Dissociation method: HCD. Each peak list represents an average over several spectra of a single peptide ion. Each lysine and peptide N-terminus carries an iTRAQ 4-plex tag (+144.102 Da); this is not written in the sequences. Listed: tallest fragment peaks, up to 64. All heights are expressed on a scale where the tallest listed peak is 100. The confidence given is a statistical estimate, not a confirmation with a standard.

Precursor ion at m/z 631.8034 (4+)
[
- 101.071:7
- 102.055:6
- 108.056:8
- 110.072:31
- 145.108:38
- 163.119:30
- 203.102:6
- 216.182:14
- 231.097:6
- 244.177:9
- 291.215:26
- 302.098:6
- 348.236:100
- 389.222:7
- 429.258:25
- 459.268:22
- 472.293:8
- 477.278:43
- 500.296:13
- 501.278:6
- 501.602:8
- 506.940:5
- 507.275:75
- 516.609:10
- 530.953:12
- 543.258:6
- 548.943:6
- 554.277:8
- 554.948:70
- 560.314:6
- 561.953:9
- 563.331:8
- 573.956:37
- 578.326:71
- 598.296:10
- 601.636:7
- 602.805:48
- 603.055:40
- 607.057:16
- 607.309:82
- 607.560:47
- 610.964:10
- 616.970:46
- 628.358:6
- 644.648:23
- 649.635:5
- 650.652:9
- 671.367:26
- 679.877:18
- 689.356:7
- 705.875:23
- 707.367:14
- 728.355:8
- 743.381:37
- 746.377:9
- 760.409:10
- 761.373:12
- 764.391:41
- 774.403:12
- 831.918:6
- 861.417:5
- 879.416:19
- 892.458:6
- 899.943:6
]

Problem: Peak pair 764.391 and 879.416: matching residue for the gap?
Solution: The residue mass of aspartate (D) is 115.027, which matches the gap of 115.025.

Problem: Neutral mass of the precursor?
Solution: Using (m/z − 1.00728) × 4, the mass is 2523.184 Da.

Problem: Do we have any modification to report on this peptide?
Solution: Yes. To be listed: phosphorylation on S12.

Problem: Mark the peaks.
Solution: 291.215 (y1+); 348.236 (y2+); 477.278 (y3+); 578.326 (y4+); 707.367 (y5+); 764.391 (y6+); 879.416 (y7+); 244.177 (b1+); 429.258 (b3+); 500.296 (b4+); 628.358 (b5+); 743.381 (b6+); 563.331 (b9++); 671.367 (b11++); 649.635 (b16+++); 459.268 (y3-H2O+); 560.314 (y4-H2O+); 689.356 (y5-H2O+); 746.377 (y6-H2O+); 543.258 (y9-H3PO4++); 899.943 (y15-H3PO4++); 705.875 (b12-H3PO4++); 774.403 (b13-H3PO4++); 831.918 (b14-H3PO4++); 216.182 (a1+); 472.293 (a4+); 607.309 (p-H3PO4++++); 203.102 (internal ET-CO); 231.097 (internal ET); 302.098 (internal DGE); 101.071 (Imm-Q); 102.055 (Imm-E); 110.072 (Imm-H); 145.108 (intact tag); 607.560 (p-H3PO4++++ 13C)

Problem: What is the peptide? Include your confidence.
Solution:
1. VGQAQDILRTDS[+79.9663]HDGETEGK (0.95)